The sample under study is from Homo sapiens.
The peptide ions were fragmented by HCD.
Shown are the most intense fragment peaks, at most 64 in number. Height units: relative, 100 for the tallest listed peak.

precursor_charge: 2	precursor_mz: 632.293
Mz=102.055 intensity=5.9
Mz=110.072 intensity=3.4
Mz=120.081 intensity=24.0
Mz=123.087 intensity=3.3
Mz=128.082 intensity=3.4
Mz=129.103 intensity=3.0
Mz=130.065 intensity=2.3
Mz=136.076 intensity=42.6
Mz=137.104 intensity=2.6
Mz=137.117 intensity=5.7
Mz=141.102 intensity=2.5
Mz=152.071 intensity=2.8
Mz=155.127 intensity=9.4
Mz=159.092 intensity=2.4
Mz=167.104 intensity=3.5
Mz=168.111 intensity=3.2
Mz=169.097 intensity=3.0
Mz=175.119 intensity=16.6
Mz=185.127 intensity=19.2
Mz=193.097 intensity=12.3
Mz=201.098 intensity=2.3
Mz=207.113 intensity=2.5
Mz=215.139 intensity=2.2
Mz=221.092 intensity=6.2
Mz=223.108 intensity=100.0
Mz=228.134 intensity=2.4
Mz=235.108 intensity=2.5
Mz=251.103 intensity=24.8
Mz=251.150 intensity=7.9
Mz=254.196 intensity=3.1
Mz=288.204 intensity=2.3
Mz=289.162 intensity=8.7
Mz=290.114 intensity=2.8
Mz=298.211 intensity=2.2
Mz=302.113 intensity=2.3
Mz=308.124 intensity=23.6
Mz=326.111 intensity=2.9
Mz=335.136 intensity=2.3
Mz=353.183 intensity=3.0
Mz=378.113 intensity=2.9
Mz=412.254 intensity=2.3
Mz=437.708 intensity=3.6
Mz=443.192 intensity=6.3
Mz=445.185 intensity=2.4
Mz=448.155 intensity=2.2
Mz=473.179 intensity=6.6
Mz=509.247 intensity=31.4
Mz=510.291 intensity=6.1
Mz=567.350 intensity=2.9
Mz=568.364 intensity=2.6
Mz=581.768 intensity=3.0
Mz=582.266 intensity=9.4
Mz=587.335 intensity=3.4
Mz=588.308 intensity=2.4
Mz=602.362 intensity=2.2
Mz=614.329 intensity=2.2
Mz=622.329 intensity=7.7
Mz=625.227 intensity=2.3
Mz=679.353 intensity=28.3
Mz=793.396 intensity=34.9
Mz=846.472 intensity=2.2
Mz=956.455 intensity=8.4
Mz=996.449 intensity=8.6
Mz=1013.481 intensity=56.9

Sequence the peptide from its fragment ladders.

Precursor m/z 632.293, charge 2+, neutral mass 1262.571 Da.

y ladder (C-terminus first), start = water + proton (19.018):
y1 175.119: +156.101 = R
y2 289.162: +114.043 = N
y4 509.247: +220.085 = tentatively G + Y, order unknown
y5 622.329: +113.082 = L/I
y6 679.353: +57.024 = G
y7 793.396: +114.043 = N
y8 956.455: +163.059 = Y
y9 1013.481: +57.026 = G
Taking the last y ion from MH+ leaves 250.10 = tentatively S + Y, order unknown

The b ladder begins at 1.007 (a proton) and is read from the N-terminus:
b2 251.103: +250.096 = tentatively S + Y, order unknown
b3 308.124: +57.021 = G

So far the sequence reads [250.096 Da]GYNGL[220.085 Da]NR, with masses in place of the unread parts. Leu and Ile weigh the same, so both are written L.

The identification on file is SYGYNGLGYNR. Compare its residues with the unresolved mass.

250.096 = SY (calculated 250.095)
220.085 = GY (calculated 220.085)
Whole peptide: calculated 1262.568 Da, measured 1262.571.

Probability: 0.99
Peak annotations: immonium Y 136.076 | y1 175.119 | internal-YG-CO 193.097 | internal-YG 221.092 | a2 223.108 | internal-GLG 228.134 | b2 251.103 | y2 289.162 | b3-H2O 290.114 | b3 308.124 | internal-GYN 335.136 | y4 509.247 | y5 622.329 | b6-NH3 625.227 | y6 679.353 | y7 793.396 | y8 956.455 | y9-NH3 996.449 | y9 1013.481